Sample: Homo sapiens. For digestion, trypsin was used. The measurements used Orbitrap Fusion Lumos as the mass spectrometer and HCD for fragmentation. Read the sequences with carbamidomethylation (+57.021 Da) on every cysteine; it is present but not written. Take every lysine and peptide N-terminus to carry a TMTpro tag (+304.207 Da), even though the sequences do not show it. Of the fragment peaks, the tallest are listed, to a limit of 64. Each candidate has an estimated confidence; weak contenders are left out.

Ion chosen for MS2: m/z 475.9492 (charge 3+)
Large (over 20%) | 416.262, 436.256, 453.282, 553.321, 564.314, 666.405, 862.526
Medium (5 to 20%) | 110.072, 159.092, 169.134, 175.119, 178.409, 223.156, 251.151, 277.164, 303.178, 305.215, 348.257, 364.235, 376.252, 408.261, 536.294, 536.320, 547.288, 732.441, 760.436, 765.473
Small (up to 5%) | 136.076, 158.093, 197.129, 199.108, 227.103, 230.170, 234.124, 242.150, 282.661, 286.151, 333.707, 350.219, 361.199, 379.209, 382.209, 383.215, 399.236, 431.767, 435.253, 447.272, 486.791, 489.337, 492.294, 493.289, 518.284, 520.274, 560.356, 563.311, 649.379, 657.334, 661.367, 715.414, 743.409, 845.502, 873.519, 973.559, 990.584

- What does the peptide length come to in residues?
  Number of residues: 9.

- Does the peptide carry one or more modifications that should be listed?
  None.

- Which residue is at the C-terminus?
  R, arginine.

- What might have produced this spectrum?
  MQPVIHLQR
Confidence: almost certain

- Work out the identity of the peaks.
  110.072 → immonium H
158.093 → y1-NH3
169.134 → int(PV-CO)
175.119 → y1
197.129 → int(PV)
223.156 → int(IH-CO)
242.150 → int(LQ)
251.151 → int(IH)
277.164 → y4(2+)
286.151 → y2-NH3
303.178 → y2
305.215 → tag ion
333.707 → y5(2+)
350.219 → int(VIH)
364.235 → int(IHL)
379.209 → int(HLQ)
399.236 → y3-NH3
408.261 → a1
416.262 → y3
431.767 → y7(2+)
436.256 → b1
447.272 → int(PVIH)
492.294 → int(IHLQ)
536.294 → y4-NH3
536.320 → a2
547.288 → b2-NH3
553.321 → y4
560.356 → int(PVIHL)
564.314 → b2
649.379 → y5-NH3
661.367 → b3
666.405 → y5
732.441 → a4
743.409 → b4-NH3
760.436 → b4
765.473 → y6
845.502 → y7-NH3
862.526 → y7
873.519 → b5
973.559 → y8-NH3
990.584 → y8

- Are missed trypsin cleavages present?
  Zero missed sites.